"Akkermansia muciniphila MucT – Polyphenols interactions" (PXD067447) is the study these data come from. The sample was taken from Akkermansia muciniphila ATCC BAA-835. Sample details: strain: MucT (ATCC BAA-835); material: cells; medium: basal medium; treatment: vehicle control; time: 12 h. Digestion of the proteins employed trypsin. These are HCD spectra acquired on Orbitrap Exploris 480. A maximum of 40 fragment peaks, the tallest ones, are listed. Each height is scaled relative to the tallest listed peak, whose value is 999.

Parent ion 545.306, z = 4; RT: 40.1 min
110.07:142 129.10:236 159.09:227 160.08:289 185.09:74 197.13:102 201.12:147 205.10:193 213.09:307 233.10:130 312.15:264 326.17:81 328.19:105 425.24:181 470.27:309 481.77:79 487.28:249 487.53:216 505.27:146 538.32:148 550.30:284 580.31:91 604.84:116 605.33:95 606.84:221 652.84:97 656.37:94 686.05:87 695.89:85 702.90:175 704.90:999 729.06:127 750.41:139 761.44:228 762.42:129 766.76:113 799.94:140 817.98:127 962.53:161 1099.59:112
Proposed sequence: MTPDVLLPVIHSIEKGTATR (confidence 99%)
Chemical formula: C96H164N26O29S
Monoisotopic mass: 2177.1878 Da
Matched intensity: 70%
Backbone bonds with an ion: 9 of 19
Protein's organism: Akkermansia muciniphila
Order not fixed by the main ion series: M1-T2, P3-V5, S12-K15, G16-R20
Identified fragments: 704.90 -> y13²⁺, 470.27 -> y13³⁺, 213.09 -> int(PD), 550.30 -> y10²⁺, 312.15 -> int(PDV), 487.28 -> y18⁴⁺, 761.44 -> y14²⁺, 606.84 -> y11²⁺, 487.53 -> y18⁴⁺+i, 205.10 -> a2, 425.24 -> int(PDVL), 962.53 -> y9, 538.32 -> int(PDVLL), 201.12 -> int(SI), 505.27 -> y5, 110.07 -> immonium H, 233.10 -> b2, 817.98 -> y15²⁺, 1099.59 -> y10, 328.19 -> int(DVL), 197.13 -> int(PV), 656.37 -> y12²⁺, 695.89 -> y13-H2O²⁺, 481.77 -> y9²⁺, 185.09 -> int(PD-CO)